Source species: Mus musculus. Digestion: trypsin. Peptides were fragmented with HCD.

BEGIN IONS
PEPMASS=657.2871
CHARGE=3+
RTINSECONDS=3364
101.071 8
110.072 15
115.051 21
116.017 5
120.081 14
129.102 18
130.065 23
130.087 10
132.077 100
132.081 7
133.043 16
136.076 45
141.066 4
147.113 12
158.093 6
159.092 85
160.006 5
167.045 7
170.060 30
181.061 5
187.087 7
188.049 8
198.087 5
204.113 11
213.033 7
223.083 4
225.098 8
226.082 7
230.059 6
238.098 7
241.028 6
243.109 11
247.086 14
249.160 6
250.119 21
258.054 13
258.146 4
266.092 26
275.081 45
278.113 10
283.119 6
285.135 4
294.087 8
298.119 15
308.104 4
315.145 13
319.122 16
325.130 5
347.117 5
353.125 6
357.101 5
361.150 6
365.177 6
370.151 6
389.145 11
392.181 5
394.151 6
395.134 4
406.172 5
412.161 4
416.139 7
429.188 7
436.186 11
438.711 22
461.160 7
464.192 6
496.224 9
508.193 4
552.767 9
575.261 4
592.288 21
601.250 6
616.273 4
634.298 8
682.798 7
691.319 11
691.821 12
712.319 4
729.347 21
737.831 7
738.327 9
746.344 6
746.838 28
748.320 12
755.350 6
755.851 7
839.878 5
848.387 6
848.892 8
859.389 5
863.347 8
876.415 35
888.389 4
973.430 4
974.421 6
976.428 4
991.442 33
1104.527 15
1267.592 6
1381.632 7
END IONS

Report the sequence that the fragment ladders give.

The precursor is at m/z 657.2871, its charge is 3+, and its neutral mass is 1968.839 Da.

The y-ion series, read from the C-terminus, with a start of 19.018 (water plus a proton):
y1 147.113: +128.095 = K
y3 436.186: +289.073 = possibly C(+57.02) + E (order not shown)
y4 592.288: +156.102 = R
y5 729.347: +137.059 = H
y6 876.415: +147.068 = F
y7 991.442: +115.027 = D
y8 1104.527: +113.085 = L/I
y9 1267.592: +163.065 = Y
y10 1381.632: +114.040 = N
Remaining mass between the last y ion and MH+: 588.21 = an unread stretch

We read the b series from the N-terminus, starting from a proton (1.007):
b2 275.081: +274.074 = possibly C(+57.02) + N (order not shown)
b3 461.160: +186.079 = W

Between the cleavages of b 461.160 and y 1381.632, by the precursor mass: 128.06 = Q

That gives [gap 274.074]WQNYLDFHR[gap 289.073]K; these steps do not settle the rest. Mass does not tell L from I, so L stands for either.

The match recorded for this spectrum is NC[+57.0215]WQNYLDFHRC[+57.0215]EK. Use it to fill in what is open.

274.074 Da is NC[+57.0215], whose residues add up to 274.074.
289.073 Da is C[+57.0215]E, whose residues add up to 289.073.
Total: 1968.836 Da calculated, 1968.839 Da from the precursor.

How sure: 0.99
Peak identities: 101.071 Imm-Q | 110.072 Imm-H | 120.081 Imm-F | 129.102 y1-H2O | 130.087 y1-NH3 | 133.043 Imm-C(cam) | 136.076 Imm-Y | 147.113 y1 | 159.092 Imm-W | 243.109 int QN | 247.086 a2 | 250.119 int NY-CO | 258.054 b2-NH3 | 258.146 y2-H2O | 275.081 b2 | 278.113 int NY | 285.135 int FH | 315.145 int WQ | 319.122 int C[+57.0215]W-CO | 347.117 int C[+57.0215]W | 365.177 y5++ | 392.181 int YLD | 406.172 int QNY | 429.188 int WQN | 436.186 y3 | 438.711 y6++ | 461.160 b3 | 496.224 y7++ | 552.767 y8++ | 575.261 y4-NH3 | 592.288 y4 | 634.298 y9++ | 691.319 y10++ | 691.821 y10++ 13C | 712.319 y5-NH3 | 729.347 y5 | 746.344 y11-H2O++ | 746.838 y11-NH3++ | 755.350 y11++ | 755.851 y11++ 13C | 839.878 y12-NH3++ | 848.387 y12++ | 848.892 y12++ 13C | 859.389 y6-NH3 | 876.415 y6 | 973.430 y7-H2O | 974.421 y7-NH3 | 991.442 y7 | 1104.527 y8 | 1267.592 y9 | 1381.632 y10